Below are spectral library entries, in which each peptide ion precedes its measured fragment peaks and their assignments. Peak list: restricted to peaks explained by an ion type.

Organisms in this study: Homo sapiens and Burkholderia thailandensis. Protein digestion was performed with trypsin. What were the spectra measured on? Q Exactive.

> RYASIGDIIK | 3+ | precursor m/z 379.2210
478.24 10000 b4, 136.08 9932 imm Y
545.33 6592 y5, 460.23 4619 b4-H2O
286.14 4075 int. IGD, 147.11 3428 y1
260.20 2954 y2, 450.25 2678 a4
129.10 2603 y1-H2O, 391.21 2542 b3
130.09 1589 y1-NH3, 320.17 1398 b2
363.21 1249 a3, 235.11 1186 int. YA
373.28 1144 y3, 199.18 1074 int. II-CO
173.13 1011 int. SI-CO, 201.12 944 int. SI
488.31 891 y4, 258.15 836 int. SIG
658.41 751 y6, 207.11 726 int. YA-CO
399.22 693 int. IGDI, 273.16 626 y5++
112.09 606 imm R-NH3, 292.18 517 a2
229.12 470 int. DI, 242.19 415 y2-H2O
187.15 378 y3++, 227.18 363 int. II
Chance of being right: 99%

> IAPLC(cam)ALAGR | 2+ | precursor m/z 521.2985
429.24 10000 y8++, 647.33 8765 y6
183.15 5376 int. PL-CO, 857.47 4622 y8
487.30 2986 y5, 760.41 2830 y7
211.14 2668 int. PL, 157.13 2206 a2
185.13 1498 b2, 371.17 1183 int. PLC(cam)
416.26 1140 y4, 303.18 956 y3
464.75 840 y9++, 175.12 773 y1
442.21 556 int. APLC(cam), 232.14 489 y2
133.04 408 imm C(cam), 282.18 392 b3
169.10 371 int. AP, 101.07 367 int. AG-CO
345.16 351 int. LC(cam)A, 380.71 342 y7++
555.30 321 b5, 158.09 277 y1-NH3
129.07 264 int. AG, 141.10 257 int. AP-CO
626.34 241 b6, 324.17 224 y6++
274.12 204 int. LC(cam), 527.30 187 a5
Chance of being right: 99%

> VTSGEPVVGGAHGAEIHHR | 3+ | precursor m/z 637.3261
718.88 10000 y14++, 855.43 4788 y17++
173.13 4104 a2, 620.82 3145 y12++
201.12 2974 b2, 1141.56 2047 y11
571.29 2013 y11++, 819.42 2007 y7
175.12 1731 y1, 197.13 1565 int. PV
812.41 1321 y16++ iso1, 956.48 1287 y8
169.13 1274 int. PV-CO, 183.11 1249 b2-H2O
811.90 1147 y16++, 905.95 1046 y18++
312.18 972 y2, 375.15 970 int. TSGE
274.10 889 int. SGE, 478.74 792 y8++
449.23 743 y3, 110.07 712 imm H
1240.62 684 y12, 846.92 657 y17-NH3++
270.14 654 b3-H2O, 670.35 635 b7
709.87 611 y14-H2O++, 187.07 580 int. GE
762.40 578 y6, 296.20 562 int. PVV
145.06 546 int. SG, 1084.53 545 y10
562.32 526 y4, 774.90 504 y15-NH3++
474.22 488 b5, 161.09 449 int. TS-CO
189.09 432 int. TS, 327.17 410 b4-H2O
470.22 402 y8-NH3++, 256.09 396 int. SGE-H2O
542.78 379 y10++, 102.06 375 imm E
246.11 364 int. TSG, 228.10 358 int. TSG-H2O
514.26 347 y9++, 774.39 330 y15-H2O++
846.42 305 y17-H2O++, 446.23 302 a5
345.18 293 b4, 171.08 285 int. TS-H2O
Chance of being right: 99%